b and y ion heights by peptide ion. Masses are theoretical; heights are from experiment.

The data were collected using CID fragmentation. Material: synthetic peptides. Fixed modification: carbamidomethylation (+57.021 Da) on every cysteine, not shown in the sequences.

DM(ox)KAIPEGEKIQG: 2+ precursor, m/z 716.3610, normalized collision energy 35
204.098 ... 1 [y2]
263.070 ... 2 [b2]
316.174 ... 1 [y6^2]
317.182 ... 1 [y3]
391.165 ... 3 [b3]
401.194 ... 1 [b7^2]
429.222 ... 1 [y8^2]
445.277 ... 4 [y4]
462.202 ... 8 [b4]
494.226 ... 1 [b9^2]
521.282 ... 1 [y10^2]
558.274 ... 3 [b10^2]
574.320 ... 2 [y5]
575.286 ... 39 [b5]
585.330 ... 8 [y11^2]
614.816 ... 6 [b11^2]
631.341 ... 5 [y6]
658.848 ... 43 [y12^2]
672.339 ... 1 [b6]
678.845 ... 13 [b12^2]
760.384 ... 1 [y7]
801.381 ... 3 [b7]
857.436 ... 100 [y8]
858.403 ... 32 [b8]
970.520 ... 12 [y9]
987.445 ... 3 [b9]
1041.557 ... 8 [y10]
1115.540 ... 3 [b10]
1169.652 ... 1 [y11]
1228.624 ... 4 [b11]

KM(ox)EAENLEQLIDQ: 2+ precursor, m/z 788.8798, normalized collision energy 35
262.103 ... 28 [y2]
276.138 ... 2 [b2]
360.155 ... 1 [b6^2]
375.187 ... 11 [y3]
405.180 ... 3 [b3]
476.217 ... 6 [b4]
481.218 ... 2 [b8^2]
488.271 ... 13 [y4]
545.248 ... 7 [b9^2]
601.790 ... 59 [b10^2]
605.260 ... 17 [b5]
616.330 ... 22 [y5]
658.332 ... 52 [b11^2]
715.845 ... 68 [b12^2]
719.303 ... 11 [b6]
745.373 ... 20 [y6]
832.387 ... 27 [b7]
858.457 ... 7 [y7]
961.430 ... 39 [b8]
972.500 ... 9 [y8]
1089.488 ... 39 [b9]
1101.542 ... 5 [y9]
1172.579 ... 2 [y10]
1202.572 ... 44 [b10]
1301.622 ... 3 [y11]
1315.656 ... 100 [b11]
1430.683 ... 23 [b12]
1448.657 ... 1 [y12]

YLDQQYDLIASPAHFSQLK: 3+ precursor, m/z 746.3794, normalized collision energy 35
238.147 ... 1 [y4^2]
260.197 ... 1 [y2]
277.155 ... 5 [b2]
311.682 ... 1 [y5^2]
380.211 ... 1 [y6^2]
388.255 ... 1 [y3]
392.182 ... 3 [b3]
464.256 ... 4 [y8^2]
475.287 ... 1 [y4]
507.772 ... 4 [y9^2]
520.240 ... 1 [b4]
543.291 ... 4 [y10^2]
599.833 ... 1 [y11^2]
622.356 ... 1 [y5]
648.299 ... 3 [b5]
656.375 ... 4 [y12^2]
713.888 ... 6 [y13^2]
759.415 ... 1 [y6]
795.420 ... 20 [y14^2]
808.391 ... 1 [b14^2]
811.362 ... 1 [b6]
830.452 ... 1 [y7]
859.449 ... 14 [y15^2]
881.925 ... 1 [b15^2]
923.478 ... 12 [y16^2]
925.441 ... 1 [b16^2]
926.389 ... 1 [b7]
927.505 ... 7 [y8]
980.992 ... 100 [y17^2]
989.471 ... 2 [b17^2]
1014.537 ... 3 [y9]
1037.534 ... 7 [y18^2]
1039.473 ... 2 [b8]
1046.013 ... 1 [b18^2]
1085.574 ... 3 [y10]
1152.557 ... 1 [b9]
1198.658 ... 1 [y11]
1223.594 ... 1 [b10]
1310.626 ... 1 [b11]
1311.742 ... 1 [y12]
1426.769 ... 1 [y13]
1589.832 ... 1 [y14]

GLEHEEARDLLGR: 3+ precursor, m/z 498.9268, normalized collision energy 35
171.113 ... 5 [b2]
173.116 ... 1 [y3^2]
175.119 ... 1 [y1]
219.111 ... 1 [b4^2]
232.140 ... 1 [y2]
283.632 ... 1 [b5^2]
300.155 ... 1 [b3]
345.224 ... 2 [y3]
348.153 ... 1 [b6^2]
365.222 ... 2 [y6^2]
383.672 ... 1 [b7^2]
400.741 ... 100 [y7^2]
437.214 ... 7 [b4]
458.309 ... 5 [y4]
461.723 ... 4 [b8^2]
465.262 ... 14 [y8^2]
519.236 ... 6 [b9^2]
529.783 ... 38 [y9^2]
566.257 ... 3 [b5]
573.336 ... 3 [y5]
575.778 ... 2 [b10^2]
598.313 ... 48 [y10^2]
632.320 ... 4 [b11^2]
660.831 ... 3 [b12^2]
662.834 ... 48 [y11^2]
695.299 ... 27 [b6]
719.376 ... 1 [y12^2]
766.337 ... 1 [b7]
800.474 ... 1 [y7]
929.516 ... 1 [y8]
1058.559 ... 1 [y9]
1150.549 ... 1 [b10]

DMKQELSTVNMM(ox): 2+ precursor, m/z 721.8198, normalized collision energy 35
247.075 ... 1 [b2]
297.094 ... 20 [y2]
373.181 ... 1 [b6^2]
375.170 ... 4 [b3]
411.137 ... 47 [y3]
467.221 ... 2 [b8^2]
503.228 ... 8 [b4]
510.205 ... 20 [y4]
573.777 ... 16 [b10^2]
598.786 ... 9 [y10^2]
611.253 ... 43 [y5]
632.271 ... 30 [b5]
639.297 ... 17 [b11^2]
664.306 ... 42 [y11^2]
698.285 ... 100 [y6]
745.355 ... 86 [b6]
811.369 ... 24 [y7]
832.387 ... 38 [b7]
933.435 ... 20 [b8]
940.411 ... 10 [y8]
1032.503 ... 60 [b9]
1068.470 ... 13 [y9]
1146.546 ... 20 [b10]
1196.565 ... 3 [y10]
1277.586 ... 20 [b11]

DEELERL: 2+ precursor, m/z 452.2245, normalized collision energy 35
132.102 ... 2 [y1]
245.077 ... 60 [b2]
265.668 ... 1 [y4^2]
288.203 ... 19 [y2]
330.190 ... 1 [y5^2]
374.119 ... 38 [b3]
386.677 ... 23 [b6^2]
394.711 ... 2 [y6^2]
417.246 ... 53 [y3]
487.203 ... 21 [b4]
530.330 ... 66 [y4]
616.246 ... 7 [b5]
659.372 ... 100 [y5]
772.347 ... 20 [b6]
788.415 ... 1 [y6]